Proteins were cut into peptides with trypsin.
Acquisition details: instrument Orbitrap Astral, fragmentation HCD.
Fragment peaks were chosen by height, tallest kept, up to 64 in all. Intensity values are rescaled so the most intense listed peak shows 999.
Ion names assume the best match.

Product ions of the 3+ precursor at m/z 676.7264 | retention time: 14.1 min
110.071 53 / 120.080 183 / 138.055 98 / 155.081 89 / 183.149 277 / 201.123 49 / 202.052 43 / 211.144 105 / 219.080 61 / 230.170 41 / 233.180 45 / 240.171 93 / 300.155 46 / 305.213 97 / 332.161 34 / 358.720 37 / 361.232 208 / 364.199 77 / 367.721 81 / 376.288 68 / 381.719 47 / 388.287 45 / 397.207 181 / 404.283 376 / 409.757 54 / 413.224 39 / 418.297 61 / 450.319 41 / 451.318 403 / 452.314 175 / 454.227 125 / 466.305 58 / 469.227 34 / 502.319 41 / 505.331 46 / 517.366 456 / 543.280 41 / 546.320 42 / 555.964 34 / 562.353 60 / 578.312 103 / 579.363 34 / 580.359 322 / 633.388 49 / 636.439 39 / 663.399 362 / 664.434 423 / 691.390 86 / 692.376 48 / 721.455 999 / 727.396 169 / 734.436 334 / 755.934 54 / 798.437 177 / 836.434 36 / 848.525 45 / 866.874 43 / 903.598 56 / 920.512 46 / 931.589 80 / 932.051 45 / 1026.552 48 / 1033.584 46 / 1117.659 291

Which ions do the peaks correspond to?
{"y1+": 451.32, "y2+": 580.36, "y3+": 727.40, "y3++": 364.20, "y4+": 798.44, "y6+": 1026.55, "b1+": 404.28, "b2+": 517.37, "b3+": 664.43, "b4+": 721.46, "b6+": 931.59, "b8+": 1117.66, "y2-H2O+": 562.35, "y3-CH4SO+": 663.40, "y4-CH4SO+": 734.44, "y7-CH4SO+": 1033.58, "a1+": 376.29, "a3+": 636.44, "a6+": 903.60, "GP internal": 155.08, "PI-CO internal": 183.15, "PI internal": 211.14, "AM[+15.9949] internal": 219.08, "IAD internal": 300.16, "IAM[+15.9949] internal": 332.16, "PIAD internal": 397.21, "imm(F)": 120.08, "whole tag": 305.21}

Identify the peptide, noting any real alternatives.
[+304.2071]-VLFGPIADIAM[+15.9949]EK[+304.2071] (prob. 99%)